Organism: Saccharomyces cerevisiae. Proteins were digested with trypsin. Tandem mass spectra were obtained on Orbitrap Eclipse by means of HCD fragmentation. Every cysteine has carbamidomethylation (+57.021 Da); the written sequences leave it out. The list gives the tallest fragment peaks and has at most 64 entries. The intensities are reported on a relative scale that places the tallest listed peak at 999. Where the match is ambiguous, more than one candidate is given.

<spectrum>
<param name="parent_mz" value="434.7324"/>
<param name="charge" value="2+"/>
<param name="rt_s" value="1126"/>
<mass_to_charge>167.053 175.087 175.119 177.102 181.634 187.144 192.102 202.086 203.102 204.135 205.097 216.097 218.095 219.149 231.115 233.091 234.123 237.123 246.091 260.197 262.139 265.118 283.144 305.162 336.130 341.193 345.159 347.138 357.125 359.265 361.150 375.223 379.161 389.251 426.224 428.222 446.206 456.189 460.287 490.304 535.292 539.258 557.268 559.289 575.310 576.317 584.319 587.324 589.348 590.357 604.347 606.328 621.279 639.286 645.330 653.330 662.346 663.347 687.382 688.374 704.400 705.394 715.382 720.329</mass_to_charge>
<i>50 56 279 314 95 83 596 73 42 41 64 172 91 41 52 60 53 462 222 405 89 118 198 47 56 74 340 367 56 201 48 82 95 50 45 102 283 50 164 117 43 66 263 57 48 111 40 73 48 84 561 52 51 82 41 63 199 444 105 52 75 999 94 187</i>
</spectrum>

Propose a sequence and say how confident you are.
1) YTNMVIK (99%)

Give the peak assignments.
ion	m/z
a_2	237.123
y_2	260.197
b_2	265.118
NMV internal	345.159
TNM internal	347.138
y_3	359.265
b_3-H2O	361.150
b_3	379.161
precursor-NH3++	426.224
TNMV internal	446.206
y_4	490.304
y_5-NH3	587.324
y_5	604.347
y_6-H2O	687.382
y_6-NH3	688.374
y_6	705.394

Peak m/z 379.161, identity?
That's b_3 at m/z 379.161, in other words the first 3 residues (YTN), charge 1+.

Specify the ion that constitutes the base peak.
The peak at m/z 705.394 comes from y_6, that is, the last 6 residues (TNMVIK), charge 1+.

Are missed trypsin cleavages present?
The peptide contains none.